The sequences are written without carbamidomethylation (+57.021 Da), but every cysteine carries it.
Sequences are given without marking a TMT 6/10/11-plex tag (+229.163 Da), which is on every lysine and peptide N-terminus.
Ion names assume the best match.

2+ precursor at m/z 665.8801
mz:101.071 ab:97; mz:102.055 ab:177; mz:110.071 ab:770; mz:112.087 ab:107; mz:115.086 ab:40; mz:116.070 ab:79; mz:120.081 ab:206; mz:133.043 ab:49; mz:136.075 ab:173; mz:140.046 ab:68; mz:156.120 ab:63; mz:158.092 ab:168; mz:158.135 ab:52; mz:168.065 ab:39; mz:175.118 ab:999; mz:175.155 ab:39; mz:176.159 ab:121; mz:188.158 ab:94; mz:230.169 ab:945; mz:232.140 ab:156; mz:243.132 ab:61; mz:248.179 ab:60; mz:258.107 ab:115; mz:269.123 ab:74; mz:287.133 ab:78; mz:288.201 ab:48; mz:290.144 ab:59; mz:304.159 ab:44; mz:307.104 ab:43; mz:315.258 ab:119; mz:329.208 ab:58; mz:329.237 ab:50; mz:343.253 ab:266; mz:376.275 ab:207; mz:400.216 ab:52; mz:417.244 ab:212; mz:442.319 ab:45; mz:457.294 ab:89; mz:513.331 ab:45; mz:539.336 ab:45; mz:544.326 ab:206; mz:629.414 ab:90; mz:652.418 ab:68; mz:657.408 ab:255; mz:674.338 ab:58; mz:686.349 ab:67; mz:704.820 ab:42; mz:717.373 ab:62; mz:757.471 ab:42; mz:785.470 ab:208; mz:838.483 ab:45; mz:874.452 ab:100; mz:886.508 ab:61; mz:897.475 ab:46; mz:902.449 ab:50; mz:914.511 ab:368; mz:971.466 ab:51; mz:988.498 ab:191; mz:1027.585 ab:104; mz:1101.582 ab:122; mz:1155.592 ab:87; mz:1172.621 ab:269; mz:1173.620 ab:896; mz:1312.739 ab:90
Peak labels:
- 175.118: y1
- 304.159: y2
- 417.244: y3
- 674.338: y5
- 874.452: y7
- 988.498: y8
- 343.253: b1
- 457.294: b2
- 544.326: b3
- 657.408: b4
- 785.470: b5
- 914.511: b6
- 1027.585: b7
- 158.092: y1-NH3
- 287.133: y2-NH3
- 400.216: y3-NH3
- 971.466: y8-NH3
- 897.475: b6-NH3
- 315.258: a1
- 629.414: a4
- 757.471: a5
- 886.508: a6
- 101.071: imm Q
- 102.055: imm E
- 112.087: imm R-NH3
- 230.169: whole tag
Putative IDs:
  LNSLQELER	firm, 99%
PTMs: only the fixed ones
Source protein: DDRGK domain-containing protein 1 (NEMVEDRAFT_v1g98787, A7RZE8)
Protein's organism: Nematostella vectensis
Neutral mass: 1329.746 Da
Residues the ladder does not order: none

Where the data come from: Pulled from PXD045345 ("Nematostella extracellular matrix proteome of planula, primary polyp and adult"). The origin of the sample is Nematostella vectensis. Recorded for this sample: material: decellularized mesoglea (extracellular matrix). Protein digestion was performed with trypsin. Mass spectrometer used: Q Exactive.